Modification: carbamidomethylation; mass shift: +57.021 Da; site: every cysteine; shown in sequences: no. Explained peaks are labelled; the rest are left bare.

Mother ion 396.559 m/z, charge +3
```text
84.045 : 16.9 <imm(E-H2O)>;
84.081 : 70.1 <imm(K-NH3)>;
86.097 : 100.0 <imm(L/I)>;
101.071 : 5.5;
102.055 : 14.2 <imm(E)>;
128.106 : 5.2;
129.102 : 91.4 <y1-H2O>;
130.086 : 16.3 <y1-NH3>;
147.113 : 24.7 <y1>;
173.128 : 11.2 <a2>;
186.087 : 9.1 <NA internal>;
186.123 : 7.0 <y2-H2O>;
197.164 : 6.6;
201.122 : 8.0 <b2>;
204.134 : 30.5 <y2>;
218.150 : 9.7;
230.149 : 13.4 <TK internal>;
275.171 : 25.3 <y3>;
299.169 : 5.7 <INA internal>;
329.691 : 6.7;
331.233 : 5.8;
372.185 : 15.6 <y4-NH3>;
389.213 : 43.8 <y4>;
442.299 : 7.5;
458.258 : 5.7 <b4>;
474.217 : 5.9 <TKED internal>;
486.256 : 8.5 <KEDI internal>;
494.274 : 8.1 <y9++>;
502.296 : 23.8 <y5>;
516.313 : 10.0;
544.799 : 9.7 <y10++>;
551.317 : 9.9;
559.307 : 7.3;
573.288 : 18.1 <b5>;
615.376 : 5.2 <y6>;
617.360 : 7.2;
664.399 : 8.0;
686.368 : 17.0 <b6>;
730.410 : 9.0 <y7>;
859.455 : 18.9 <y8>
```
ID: VTKEDIINAGK
Confidence: confident, 99%
Competing matches: none found
Elemental formula: C51H90N14O18 | Calculated monoisotopic mass: 1186.6558 Da | Intensity explained: 88% | Backbone bonds with an ion: 10 of 10 | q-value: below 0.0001 | Measured neutral mass: 1186.655 Da

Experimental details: Organism(s): Bacillus atrophaeus ATCC 9372. Experimental condition: strain: ATCC 9372; material: spores; extract: SDS-PAGE single band, trypsin digest. enzyme=trypsin. What were the spectra measured on? Q Exactive HF.